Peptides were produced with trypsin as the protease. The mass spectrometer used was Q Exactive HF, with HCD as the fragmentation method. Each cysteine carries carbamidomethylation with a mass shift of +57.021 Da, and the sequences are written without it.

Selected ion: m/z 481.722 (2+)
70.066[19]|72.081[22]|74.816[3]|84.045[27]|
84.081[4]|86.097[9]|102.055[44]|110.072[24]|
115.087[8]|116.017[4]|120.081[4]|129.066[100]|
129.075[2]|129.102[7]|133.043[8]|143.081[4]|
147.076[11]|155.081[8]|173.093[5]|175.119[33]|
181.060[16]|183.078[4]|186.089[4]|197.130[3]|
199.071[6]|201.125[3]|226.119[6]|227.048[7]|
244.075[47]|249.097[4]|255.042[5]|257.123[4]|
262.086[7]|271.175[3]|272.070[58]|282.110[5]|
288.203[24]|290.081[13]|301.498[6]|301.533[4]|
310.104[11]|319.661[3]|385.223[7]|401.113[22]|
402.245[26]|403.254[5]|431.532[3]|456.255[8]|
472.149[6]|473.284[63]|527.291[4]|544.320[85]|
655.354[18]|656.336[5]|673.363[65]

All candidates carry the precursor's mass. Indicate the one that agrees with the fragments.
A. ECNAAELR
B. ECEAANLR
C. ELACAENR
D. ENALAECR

B, namely ECEAANLR. Matches among the b and y ions: 4 for A, 7 for B, 1 for C and 1 for D.

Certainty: 99%
Fragment assignments: Imm-E-18 (84.045); Imm-L/I (86.097); a1 (102.055); internal AA-28 (115.087); Imm-C(cam) (133.043); internal AA (143.081); y1 (175.119); internal AN (186.089); internal AAN (257.123); a2 (262.086); y2-17 (271.175); b2-18 (272.070); y2 (288.203); b2 (290.081); y3-17 (385.223); b3-18 (401.113); y3 (402.245); y4-17 (456.255); b4-18 (472.149); y4 (473.284); y5-17 (527.291); y5 (544.320); y6-18 (655.354); y6-17 (656.336); y6 (673.363)